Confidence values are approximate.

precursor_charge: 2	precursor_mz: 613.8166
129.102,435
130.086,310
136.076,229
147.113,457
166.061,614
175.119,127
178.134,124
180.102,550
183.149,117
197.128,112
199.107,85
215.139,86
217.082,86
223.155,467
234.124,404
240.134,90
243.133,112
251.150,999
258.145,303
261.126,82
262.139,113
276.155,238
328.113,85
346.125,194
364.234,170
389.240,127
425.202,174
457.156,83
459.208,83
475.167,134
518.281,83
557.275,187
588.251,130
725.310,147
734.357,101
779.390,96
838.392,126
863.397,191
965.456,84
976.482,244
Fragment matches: 147.113 is y1 +K, 276.155 is y2 +E, 389.240 is y3 +I, 518.281 is y4 +E, 734.357 is y6 +SE, 863.397 is y7 +E, 976.482 is y8 +I, 557.275 is y9 2+ +H, 251.150 is b2 +IH, 364.234 is b3 +I, 838.392 is b7, 129.102 is y1-H2O, 130.086 is y1-NH3, 258.145 is y2-H2O, 223.155 is a2, 215.139 is internal-IE-CO, 217.082 is internal-ES, 243.133 is internal-IE, 328.113 is internal-ESE-H2O, 346.125 is internal-ESE, 459.208 is internal-IESE, 475.167 is internal-ESEE
Candidates:
* IHIESEEIEK (very strong)
PTMs: none | Explained intensity: 61% | Bond coverage: 8 of 9 | Organism: Treponema denticola | Neutral mass: 1225.619 Da

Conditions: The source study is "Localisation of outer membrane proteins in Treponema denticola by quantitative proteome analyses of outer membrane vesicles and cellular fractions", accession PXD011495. Source species: Treponema denticola ATCC 35405. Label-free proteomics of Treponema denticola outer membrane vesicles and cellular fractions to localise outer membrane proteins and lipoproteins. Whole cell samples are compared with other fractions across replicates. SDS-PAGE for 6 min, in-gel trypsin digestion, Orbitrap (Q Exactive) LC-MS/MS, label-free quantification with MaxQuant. Recorded for this sample: strain: ATCC 35405. Peptides were produced with trypsin as the protease. The spectra were recorded on Q Exactive.